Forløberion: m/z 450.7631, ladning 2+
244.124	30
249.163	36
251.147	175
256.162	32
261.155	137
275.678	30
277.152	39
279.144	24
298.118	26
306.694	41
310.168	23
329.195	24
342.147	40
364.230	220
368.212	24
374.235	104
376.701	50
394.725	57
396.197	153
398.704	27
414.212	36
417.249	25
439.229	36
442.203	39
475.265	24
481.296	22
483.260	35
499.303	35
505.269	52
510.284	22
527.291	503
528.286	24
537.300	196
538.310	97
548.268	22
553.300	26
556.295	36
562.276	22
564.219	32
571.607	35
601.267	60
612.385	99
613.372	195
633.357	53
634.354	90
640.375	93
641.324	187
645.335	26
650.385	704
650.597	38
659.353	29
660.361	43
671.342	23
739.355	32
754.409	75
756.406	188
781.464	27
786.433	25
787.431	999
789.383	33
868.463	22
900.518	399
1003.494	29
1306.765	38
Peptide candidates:
* IHLYINK: confident, 98%
Modifications: none
Molecular formula: C43H69N11O10
Calculated mass: 899.5229 Da
Precursor error: -12.5 ppm
Intensity explained: 62%
Bond coverage: 6 of 6
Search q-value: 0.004
Neutral mass: 899.512 Da
Specificity: one end was not made by the enzyme
Interpreted peaks:
244.124,y2-NH3
251.147,b2
261.155,y2
277.152,internal-LY
364.230,b3
374.235,y3
414.212,internal-HLY
527.291,b4
537.300,y4
633.357,y5-NH3
640.375,b5
650.385,y5
754.409,b6
787.431,y6
900.518,prec

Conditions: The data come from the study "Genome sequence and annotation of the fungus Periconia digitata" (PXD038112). Sampled organism(s): Periconia digitata. Conditions of this sample: strain: Y3 (CNCM I-4278); material: mycelium. Protein cleavage by trypsin. Data acquired on timsTOF Pro.